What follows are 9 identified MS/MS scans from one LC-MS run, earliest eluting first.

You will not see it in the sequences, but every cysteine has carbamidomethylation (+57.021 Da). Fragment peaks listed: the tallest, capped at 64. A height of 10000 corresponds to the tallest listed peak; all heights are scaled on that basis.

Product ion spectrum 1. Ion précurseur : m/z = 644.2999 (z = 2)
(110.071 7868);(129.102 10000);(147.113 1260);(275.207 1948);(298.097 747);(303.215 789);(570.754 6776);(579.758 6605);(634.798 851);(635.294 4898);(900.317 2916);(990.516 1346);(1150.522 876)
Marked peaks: 147.113 -> y1 +K; 275.207 -> y2 +K; 990.516 -> y9; 1150.522 -> y10 +C; 298.097 -> b2 +HC; 900.317 -> b8; 129.102 -> y1-H2O; 635.294 -> parent-H2O^2; 110.071 -> imm. H
Best hit: HCDCGAQAIKK - high
Observed mass: 1286.585 Da

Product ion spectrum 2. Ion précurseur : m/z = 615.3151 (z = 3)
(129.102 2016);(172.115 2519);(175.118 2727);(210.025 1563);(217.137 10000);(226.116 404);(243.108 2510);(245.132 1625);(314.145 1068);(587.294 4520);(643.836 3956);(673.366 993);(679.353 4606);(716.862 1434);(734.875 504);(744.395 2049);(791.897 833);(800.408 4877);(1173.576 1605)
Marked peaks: 175.118 -> y1 +R; 673.366 -> y6; 744.395 -> y7 +A; 1173.576 -> y11; 587.294 -> y11^2; 643.836 -> y12^2 +L; 679.353 -> y13^2 +A; 800.408 -> y15^2 +NQ; 245.132 -> b2 +ML; 734.875 -> y14-NH3^2; 791.897 -> y15-NH3^2; 217.137 -> a2; 243.108 -> int. NQ; 314.145 -> int. NQA
Best hit: MLNQALGEDKANGLVDR - fairly high
Observed mass: 1842.923 Da

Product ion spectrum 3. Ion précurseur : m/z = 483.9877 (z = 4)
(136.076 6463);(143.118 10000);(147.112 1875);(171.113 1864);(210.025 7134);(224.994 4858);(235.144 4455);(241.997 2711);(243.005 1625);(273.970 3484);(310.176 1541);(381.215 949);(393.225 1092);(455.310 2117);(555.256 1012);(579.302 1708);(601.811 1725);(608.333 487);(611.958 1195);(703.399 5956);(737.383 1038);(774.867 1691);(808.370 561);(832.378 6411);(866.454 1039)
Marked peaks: 147.112 -> y1 +K; 310.176 -> y2 +Y; 381.215 -> y3 +A; 737.383 -> y7; 601.811 -> y11^2; 774.867 -> y13^2 +CW; 832.378 -> y14^2 +D; 555.256 -> y14^3; 611.958 -> y16^3 +GL; 136.076 -> imm. Y
Best hit: VGLDCWHEAKEAGVAYK - high
Observed mass: 1931.922 Da

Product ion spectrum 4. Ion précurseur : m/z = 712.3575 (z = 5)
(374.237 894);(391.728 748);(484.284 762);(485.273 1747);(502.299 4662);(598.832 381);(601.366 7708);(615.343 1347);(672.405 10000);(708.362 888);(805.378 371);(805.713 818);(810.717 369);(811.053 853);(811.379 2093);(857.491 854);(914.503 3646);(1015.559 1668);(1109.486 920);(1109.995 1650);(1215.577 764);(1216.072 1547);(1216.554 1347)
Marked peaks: 374.237 -> y3 +QVK; 502.299 -> y4 +Q; 601.366 -> y5 +V; 672.405 -> y6 +A; 857.491 -> y8 +GQ; 914.503 -> y9 +G; 1015.559 -> y10 +T; 708.362 -> b7; 1215.577 -> b22^2; 810.717 -> b22^3; 485.273 -> y4-NH3; 811.053 -> b22^3 M+1; 1216.072 -> b22^2 M+1
Best hit: LVTEGAHPSFRPDKDFVNCMGALTGGQAVQQVK - fairly high
Observed mass: 3556.751 Da

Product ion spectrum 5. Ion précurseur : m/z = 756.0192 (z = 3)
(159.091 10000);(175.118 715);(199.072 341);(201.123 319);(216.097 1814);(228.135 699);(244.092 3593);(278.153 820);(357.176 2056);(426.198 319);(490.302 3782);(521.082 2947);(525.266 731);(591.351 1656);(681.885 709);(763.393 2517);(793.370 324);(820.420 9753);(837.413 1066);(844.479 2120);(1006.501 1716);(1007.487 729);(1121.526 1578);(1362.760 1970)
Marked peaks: 490.302 -> y4; 591.351 -> y5 +T; 763.393 -> y7 +GD; 820.420 -> y8 +G; 1006.501 -> y9 +W; 1121.526 -> y10 +D; 244.092 -> b2 +NE; 357.176 -> b3 +L; 426.198 -> b4-H2O; 525.266 -> b5-H2O; 216.097 -> a2; 201.123 -> int. LS; 159.091 -> imm. W
Best hit: NELSVEGVTSEDWGGDTPFVK - fairly high
Observed mass: 2265.036 Da

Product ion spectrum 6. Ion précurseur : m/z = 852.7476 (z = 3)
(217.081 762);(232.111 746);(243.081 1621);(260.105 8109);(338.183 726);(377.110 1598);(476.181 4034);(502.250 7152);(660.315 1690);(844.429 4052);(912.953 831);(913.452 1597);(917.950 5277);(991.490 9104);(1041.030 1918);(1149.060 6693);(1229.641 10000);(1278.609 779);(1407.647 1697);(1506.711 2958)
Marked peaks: 502.250 -> y4; 660.315 -> y6 +SA; 1407.647 -> y12; 1506.711 -> y13 +V; 917.950 -> y17^2; 991.490 -> y18^2 +F; 1041.030 -> y19^2 +V; 1149.060 -> y21^2 +SE; 260.105 -> b2 +VC; 476.181 -> b4 +SE; 1278.609 -> b12; 232.111 -> a2; 217.081 -> int. SE; 377.110 -> int. CSE
Best hit: VCSEVFGSAIVEFDKIDSAPEEK - fairly high
Observed mass: 2555.221 Da

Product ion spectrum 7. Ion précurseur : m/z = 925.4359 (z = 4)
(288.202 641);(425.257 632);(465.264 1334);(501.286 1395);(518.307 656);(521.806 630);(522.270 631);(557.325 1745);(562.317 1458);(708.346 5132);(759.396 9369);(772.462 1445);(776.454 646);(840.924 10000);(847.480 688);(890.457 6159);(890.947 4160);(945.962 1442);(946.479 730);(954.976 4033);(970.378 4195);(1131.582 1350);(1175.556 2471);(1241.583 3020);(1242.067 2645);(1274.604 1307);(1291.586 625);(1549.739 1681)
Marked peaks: 288.202 -> y2 +LR; 425.257 -> y3 +H; 562.317 -> y4 +H; 776.454 -> y6 +TL; 847.480 -> y7 +A; 759.396 -> y14^2; 840.924 -> y15^2 +Y; 890.457 -> y16^2 +V; 954.976 -> y17^2 +E; 1241.583 -> y22^2; 522.270 -> b5; 708.346 -> b6 +W; 1175.556 -> b32^3; 945.962 -> y17-H2O^2; 946.479 -> y17-NH3^2
Best hit: AVFGFWPANQVDDDDIEVYGEDGQALATLHHLR - fairly high
Observed mass: 3697.714 Da

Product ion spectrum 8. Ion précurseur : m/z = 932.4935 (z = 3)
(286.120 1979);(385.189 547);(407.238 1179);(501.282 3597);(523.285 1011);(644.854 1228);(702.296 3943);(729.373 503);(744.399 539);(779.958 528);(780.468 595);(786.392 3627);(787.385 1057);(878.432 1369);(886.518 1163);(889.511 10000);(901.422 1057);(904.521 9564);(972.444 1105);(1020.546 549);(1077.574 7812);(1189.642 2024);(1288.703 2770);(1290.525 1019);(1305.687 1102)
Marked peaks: 523.285 -> y5; 889.511 -> y9; 1020.546 -> y10 +M; 1077.574 -> y11 +G; 1305.687 -> y13 +DI; 407.238 -> b4; 904.521 -> b9; 1189.642 -> b12 +PMG; 1288.703 -> b13 +V; 644.854 -> b13^2; 886.518 -> b9-H2O; 286.120 -> int. PMG; 385.189 -> int. VPMG
Best hit: HLGVPTVTVPMGVMADIGMPVGLTFAGK - fairly high
Observed mass: 2794.459 Da

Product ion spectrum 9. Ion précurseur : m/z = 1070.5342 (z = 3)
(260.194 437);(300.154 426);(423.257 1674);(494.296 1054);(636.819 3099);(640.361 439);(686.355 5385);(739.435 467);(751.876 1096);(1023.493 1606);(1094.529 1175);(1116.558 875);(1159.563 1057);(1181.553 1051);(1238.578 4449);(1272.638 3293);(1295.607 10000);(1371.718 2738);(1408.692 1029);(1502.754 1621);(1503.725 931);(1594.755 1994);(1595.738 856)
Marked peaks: 260.194 -> y2 +IK; 423.257 -> y3 +Y; 494.296 -> y4 +A; 1023.493 -> y9; 1094.529 -> y10 +A; 1181.553 -> y11 +S; 1238.578 -> y12 +G; 1295.607 -> y13 +G; 1408.692 -> y14 +I; 1594.755 -> y16 +GE; 1159.563 -> b10; 1272.638 -> b11 +I; 636.819 -> b11^2; 1371.718 -> b12 +V; 686.355 -> b12^2; 1502.754 -> b13 +M; 751.876 -> b13^2; 300.154 -> int. IGE; 640.361 -> int. PKTEAI
Best hit: LFQEDPKTEAIVMIGEIGGSAEEEAAAYIK - fairly high
Observed mass: 3208.581 Da

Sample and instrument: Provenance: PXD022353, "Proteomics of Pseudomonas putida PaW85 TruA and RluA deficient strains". The sample derives from Pseudomonas putida KT2440. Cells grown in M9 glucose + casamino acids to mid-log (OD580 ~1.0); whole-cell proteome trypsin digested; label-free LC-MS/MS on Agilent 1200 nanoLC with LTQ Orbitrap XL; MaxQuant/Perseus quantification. The proteins underwent trypsin digestion. The experiment used LTQ Orbitrap XL as its mass spectrometer.